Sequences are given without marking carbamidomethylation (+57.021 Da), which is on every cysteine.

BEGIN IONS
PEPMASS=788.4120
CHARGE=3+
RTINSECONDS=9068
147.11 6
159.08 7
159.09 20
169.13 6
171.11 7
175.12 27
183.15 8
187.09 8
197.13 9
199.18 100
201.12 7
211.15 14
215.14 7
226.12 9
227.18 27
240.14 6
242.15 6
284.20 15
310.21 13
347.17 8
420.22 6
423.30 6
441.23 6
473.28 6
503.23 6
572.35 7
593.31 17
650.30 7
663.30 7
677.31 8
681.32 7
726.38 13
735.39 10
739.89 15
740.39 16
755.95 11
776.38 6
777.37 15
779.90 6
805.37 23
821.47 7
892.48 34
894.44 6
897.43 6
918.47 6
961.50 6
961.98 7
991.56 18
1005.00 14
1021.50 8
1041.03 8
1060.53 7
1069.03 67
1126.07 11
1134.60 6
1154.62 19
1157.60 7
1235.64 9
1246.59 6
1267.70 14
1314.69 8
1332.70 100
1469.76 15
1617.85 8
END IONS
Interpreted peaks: y1 +R at 175.12, y3 +GD at 347.17, y5 +FV at 593.31, y7 +WI at 892.48, y8 +E at 1021.50, y9 +L at 1134.60, y10 +T at 1235.64, y11 +P at 1332.70, y12 +H at 1469.76, y12^2 at 735.39, y16^2 at 961.50, y17^2 +S at 1005.00, y19^2 +GA at 1069.03, b2 +LI at 227.18, b3 +G at 284.20, y11-H2O at 1314.69, y12-H2O^2 at 726.38, y19-NH3^2 at 1060.53, a2 at 199.18, int AS at 159.08, int IG at 171.11, int TL-H2O at 197.13, int TL at 215.14, int IGA at 242.15, immonium W at 159.09
Proposed sequence: LIGASSFAFHPTLEWIFVGDR
ID confidence: 99%
Elemental formula: C113H163N27O29 | Theoretical neutral mass: 2362.2110 Da | Intensity explained: 60% | Order not shown by the fragments: S6-F9, W15-I16, F17-V18, G19-D20

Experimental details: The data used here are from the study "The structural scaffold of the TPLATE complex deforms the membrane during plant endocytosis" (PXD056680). The sample comes from Arabidopsis thaliana. Digestion: trypsin.